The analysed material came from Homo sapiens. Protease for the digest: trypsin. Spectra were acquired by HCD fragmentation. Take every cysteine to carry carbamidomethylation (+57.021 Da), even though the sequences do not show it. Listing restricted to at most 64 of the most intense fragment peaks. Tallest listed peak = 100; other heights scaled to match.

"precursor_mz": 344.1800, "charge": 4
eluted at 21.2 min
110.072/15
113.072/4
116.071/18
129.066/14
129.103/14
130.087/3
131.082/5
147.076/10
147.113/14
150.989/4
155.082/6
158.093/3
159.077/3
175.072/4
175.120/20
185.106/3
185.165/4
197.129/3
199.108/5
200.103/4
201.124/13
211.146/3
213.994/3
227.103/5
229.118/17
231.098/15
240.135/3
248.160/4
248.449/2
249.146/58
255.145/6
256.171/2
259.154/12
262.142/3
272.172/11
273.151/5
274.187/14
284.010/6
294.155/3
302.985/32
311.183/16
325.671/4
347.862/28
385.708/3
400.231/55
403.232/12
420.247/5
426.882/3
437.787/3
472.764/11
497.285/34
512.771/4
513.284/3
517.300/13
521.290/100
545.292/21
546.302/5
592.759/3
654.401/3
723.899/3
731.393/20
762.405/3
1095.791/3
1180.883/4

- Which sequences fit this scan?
  1. SSGTPGRPHPGAPR | very likely, 90%

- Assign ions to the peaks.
  175.120 y1
272.172 y2
400.231 y4
497.285 y5
249.146 y5(2+)
731.393 y7
472.764 y9(2+)
521.290 y10(2+)
347.862 y10(3+)
175.072 b2
158.093 y1-NH3
255.145 y2-NH3
512.771 y10-NH3(2+)
147.076 a2
129.066 int. GA
131.082 int. GT-CO
155.082 int. PG
159.077 int. GT
199.108 int. TP
311.183 int. PGR
545.292 int. PGRPH
110.072 immonium H

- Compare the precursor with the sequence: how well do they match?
  The error is -3.7 ppm, given a calculated m/z of 344.1813.